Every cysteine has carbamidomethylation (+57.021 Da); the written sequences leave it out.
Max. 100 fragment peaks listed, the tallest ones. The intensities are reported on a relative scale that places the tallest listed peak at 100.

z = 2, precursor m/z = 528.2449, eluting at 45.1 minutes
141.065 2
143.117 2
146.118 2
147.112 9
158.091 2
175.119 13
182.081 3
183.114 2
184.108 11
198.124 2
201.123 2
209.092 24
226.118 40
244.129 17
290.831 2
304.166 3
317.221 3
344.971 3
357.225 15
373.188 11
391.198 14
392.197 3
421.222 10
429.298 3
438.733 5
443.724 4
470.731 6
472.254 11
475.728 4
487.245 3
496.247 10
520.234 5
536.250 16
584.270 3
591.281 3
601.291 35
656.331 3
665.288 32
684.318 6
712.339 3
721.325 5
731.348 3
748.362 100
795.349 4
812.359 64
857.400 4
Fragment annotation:
175.119: y1
421.222: y3
536.250: y4
665.288: y5
812.359: y6
470.731: y7++
244.129: b2
391.198: b3
158.091: y1-NH3
357.225: y3-CH4SO
472.254: y4-CH4SO
601.291: y5-CH4SO
748.362: y6-CH4SO
438.733: y7-CH4SO++
226.118: b2-H2O
373.188: b3-H2O
496.247: precursor-CH4SO++
Rank 1: DKFEDM[Oxidation]VR (99%)
Elemental formula: C44H70N12O16S
Theoretical neutral mass: 1054.4753 Da
Intensity explained: 76%
Backbone bonds with an ion: 6 of 7
Protein match: Zn-dependent protease (B9G79_13770, A0A1Z3NAS2)
Residues: 355-362
Protein's organism: Bdellovibrio bacteriovorus
Order not fixed by the main ion series: M6-V7

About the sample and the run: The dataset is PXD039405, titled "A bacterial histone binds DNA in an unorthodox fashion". Experimental condition: organism: Bdellovibrio bacteriovorus; material: cells; extract: whole cell extract; method: Q Exactive, HCD, 120 min gradient. The peptides come from proteins digested with trypsin. Fragmentation: HCD.